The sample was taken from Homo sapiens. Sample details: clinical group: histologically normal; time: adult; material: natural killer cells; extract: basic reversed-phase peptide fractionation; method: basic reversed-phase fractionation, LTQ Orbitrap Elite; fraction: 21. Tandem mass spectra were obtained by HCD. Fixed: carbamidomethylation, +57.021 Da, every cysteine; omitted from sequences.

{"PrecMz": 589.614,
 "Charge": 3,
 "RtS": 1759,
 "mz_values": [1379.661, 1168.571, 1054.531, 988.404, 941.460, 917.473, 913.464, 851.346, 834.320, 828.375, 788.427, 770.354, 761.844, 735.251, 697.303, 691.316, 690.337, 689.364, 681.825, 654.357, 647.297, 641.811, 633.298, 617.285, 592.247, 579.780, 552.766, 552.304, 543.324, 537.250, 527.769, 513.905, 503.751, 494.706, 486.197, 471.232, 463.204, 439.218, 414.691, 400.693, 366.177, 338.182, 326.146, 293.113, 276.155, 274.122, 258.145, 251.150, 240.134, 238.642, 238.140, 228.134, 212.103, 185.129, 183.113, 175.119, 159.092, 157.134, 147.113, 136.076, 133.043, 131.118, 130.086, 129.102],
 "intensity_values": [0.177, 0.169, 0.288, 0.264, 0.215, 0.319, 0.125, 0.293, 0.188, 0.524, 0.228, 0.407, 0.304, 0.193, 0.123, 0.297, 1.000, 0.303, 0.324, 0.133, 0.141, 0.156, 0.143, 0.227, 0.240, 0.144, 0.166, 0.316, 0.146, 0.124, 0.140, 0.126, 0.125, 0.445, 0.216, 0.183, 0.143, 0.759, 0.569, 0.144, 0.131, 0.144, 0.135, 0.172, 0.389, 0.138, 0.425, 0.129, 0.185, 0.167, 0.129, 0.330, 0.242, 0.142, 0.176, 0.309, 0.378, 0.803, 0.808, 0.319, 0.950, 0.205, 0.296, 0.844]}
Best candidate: (+43.01)-AICPNNHEVHIYEK (confident)
Matched intensity: 60%; Protein: Actin-related protein 2/3 complex subunit 1B (ARPC1B, O15143); Taxon: Homo sapiens; Order not shown by the fragments: A1-I2
Interpreted peaks: 129.102: y1-H2O+; 130.086: y1-NH3+; 133.043: immonium C(cam); 136.076: immonium Y; 147.113: y1+; 212.103: internal PN; 228.134: b2+; 251.150: internal HI; 258.145: y2-H2O+; 274.122: internal IC; 276.155: y2+; 293.113: internal YE; 326.146: internal PNN; 366.177: internal HEV; 439.218: y3+; 463.204: internal PNNH; 513.905: y12+++; 527.769: y8++; 552.304: y4+; 592.247: internal PNNHE; 633.298: y10-NH3++; 641.811: y10++; 681.825: y11-NH3++; 689.364: y5+; 690.337: y11++; 691.316: internal PNNHEV; 761.844: y12-NH3++; 770.354: y12++; 788.427: y6+; 917.473: y7+; 1054.531: y8+; 1168.571: y9+; 1379.661: y11+